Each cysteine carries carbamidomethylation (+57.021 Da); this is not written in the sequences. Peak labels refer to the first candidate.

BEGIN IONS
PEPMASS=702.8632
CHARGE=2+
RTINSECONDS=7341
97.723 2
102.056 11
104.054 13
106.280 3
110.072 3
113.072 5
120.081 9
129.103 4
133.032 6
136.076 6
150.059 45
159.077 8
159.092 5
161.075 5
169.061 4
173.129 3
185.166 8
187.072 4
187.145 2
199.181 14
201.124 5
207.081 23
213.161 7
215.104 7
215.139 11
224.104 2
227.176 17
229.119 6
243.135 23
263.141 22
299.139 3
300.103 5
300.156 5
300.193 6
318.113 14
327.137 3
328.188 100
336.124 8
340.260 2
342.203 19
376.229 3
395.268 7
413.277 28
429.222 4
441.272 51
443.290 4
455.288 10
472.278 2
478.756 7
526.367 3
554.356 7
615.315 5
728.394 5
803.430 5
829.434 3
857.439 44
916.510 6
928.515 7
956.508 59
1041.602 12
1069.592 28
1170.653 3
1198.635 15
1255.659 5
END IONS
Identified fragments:
mz,ion
150.059,y1
207.081,y2
336.124,y3
215.139,b2
615.315,b5
728.394,b6
857.439,b7
429.222,b7++
956.508,b8
478.756,b8++
1069.592,b9
1198.635,b10
1255.659,b11
318.113,y3-H2O
187.145,a2
928.515,a8
1041.602,a9
300.156,int IEG
342.203,int LEV
455.288,int LEVI
102.056,Imm-E
104.054,Imm-M
Ranked matches:
  TLRDELEVIEGM [99%]
PTMs: none
Elemental formula: C59H101N15O22S
Calculated mass: 1403.6966 Da
Precursor mass error: +10.8 ppm
Bond coverage: 8 of 11
Measured neutral mass: 1403.712 Da
Peptide ends: one end was not made by the enzyme

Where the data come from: Derived from Nematostella vectensis. Sample conditions: material: whole polyps (3 females pooled); strain: North Carolina population; treatment: control (20 °C, normal conditions). Digestion enzyme: trypsin. Instrument = Q Exactive; fragmentation = HCD.